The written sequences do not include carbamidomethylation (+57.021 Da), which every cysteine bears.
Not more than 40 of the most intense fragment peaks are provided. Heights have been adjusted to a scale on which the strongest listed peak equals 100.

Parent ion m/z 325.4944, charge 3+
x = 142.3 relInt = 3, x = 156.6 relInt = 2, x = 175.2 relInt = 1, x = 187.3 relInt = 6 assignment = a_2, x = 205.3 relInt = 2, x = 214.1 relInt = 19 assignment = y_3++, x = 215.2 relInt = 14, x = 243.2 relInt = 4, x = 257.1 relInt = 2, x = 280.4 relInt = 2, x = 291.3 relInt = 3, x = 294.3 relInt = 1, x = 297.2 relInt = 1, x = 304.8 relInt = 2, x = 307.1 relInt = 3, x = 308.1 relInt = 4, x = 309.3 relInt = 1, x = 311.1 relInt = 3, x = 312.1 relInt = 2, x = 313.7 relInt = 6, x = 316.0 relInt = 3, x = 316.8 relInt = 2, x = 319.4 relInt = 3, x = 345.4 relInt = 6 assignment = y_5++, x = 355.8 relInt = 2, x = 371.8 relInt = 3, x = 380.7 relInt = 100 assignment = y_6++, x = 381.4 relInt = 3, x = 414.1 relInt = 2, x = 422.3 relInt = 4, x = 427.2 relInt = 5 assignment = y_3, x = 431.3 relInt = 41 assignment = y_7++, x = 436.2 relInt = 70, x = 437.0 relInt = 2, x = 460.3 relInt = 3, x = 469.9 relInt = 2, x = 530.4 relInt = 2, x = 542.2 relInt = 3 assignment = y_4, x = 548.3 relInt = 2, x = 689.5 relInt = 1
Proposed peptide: LTAFDDHR
Probability correct: 99%
Competing matches: n/a
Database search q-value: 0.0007; Measured neutral mass: 973.461 Da; Order not shown by the fragments: D6-R8

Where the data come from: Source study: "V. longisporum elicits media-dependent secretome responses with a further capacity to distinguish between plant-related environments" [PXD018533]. Source species: Verticillium longisporum. Experimental condition: strain: Vl43; material: culture supernatant (exoproteome); medium: simulated xylem medium; time: 4 days in test medium after 4 days pre-culture. enzyme=trypsin. The peptide ions were fragmented by CID; the mass spectrometer was LTQ Orbitrap Velos. The fragment scans are low resolution (about ±0.5 m/z).